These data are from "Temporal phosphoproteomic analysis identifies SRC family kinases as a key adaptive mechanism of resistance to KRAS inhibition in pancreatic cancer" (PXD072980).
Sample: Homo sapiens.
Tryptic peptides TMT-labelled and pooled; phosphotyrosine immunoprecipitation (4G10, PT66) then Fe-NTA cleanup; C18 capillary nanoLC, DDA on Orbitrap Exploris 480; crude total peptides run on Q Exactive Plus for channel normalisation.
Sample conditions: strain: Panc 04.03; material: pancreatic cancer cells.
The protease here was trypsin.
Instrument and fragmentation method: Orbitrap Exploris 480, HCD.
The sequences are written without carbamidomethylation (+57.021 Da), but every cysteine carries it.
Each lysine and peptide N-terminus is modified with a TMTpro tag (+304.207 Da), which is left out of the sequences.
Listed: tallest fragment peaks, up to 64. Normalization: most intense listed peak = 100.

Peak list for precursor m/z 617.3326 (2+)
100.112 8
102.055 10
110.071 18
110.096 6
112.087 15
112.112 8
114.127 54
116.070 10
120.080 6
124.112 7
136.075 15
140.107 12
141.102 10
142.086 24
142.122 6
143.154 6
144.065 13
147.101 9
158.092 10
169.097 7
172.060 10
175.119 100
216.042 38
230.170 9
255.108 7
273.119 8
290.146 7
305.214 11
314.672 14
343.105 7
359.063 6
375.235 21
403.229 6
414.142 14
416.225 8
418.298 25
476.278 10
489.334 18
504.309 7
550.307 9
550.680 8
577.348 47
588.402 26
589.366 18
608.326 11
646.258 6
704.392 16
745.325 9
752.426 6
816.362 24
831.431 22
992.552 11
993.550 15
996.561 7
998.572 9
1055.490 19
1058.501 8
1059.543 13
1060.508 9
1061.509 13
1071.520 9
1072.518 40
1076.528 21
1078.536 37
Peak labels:
175.119	y1 +R
290.146	y2 +D
403.229	y3 +I
646.258	y4 +Y(ph)
745.325	y5 +V
816.362	y6 +A
418.298	b1 +L
489.334	b2 +A
588.402	b3 +V
831.431	b4 +Y(ph)
1059.543	b6 +ID
158.092	y1-NH3
273.119	y2-NH3
608.326	precursor-H2O++
414.142	internal-AVY(ph)
112.087	immonium R-NH3
136.075	immonium Y
216.042	immonium Y(ph)
305.214	tag ion
Peptide matches:
  LAVY(ph)IDR [99%]
Formula: C47[13C]7H90N11[15N]2O17P
Precursor mass error: +1.3 ppm
Matched intensity: 38%
Cleavages seen: 6 of 6
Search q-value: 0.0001
Protein's organism: Homo sapiens
Residues the ladder does not order: none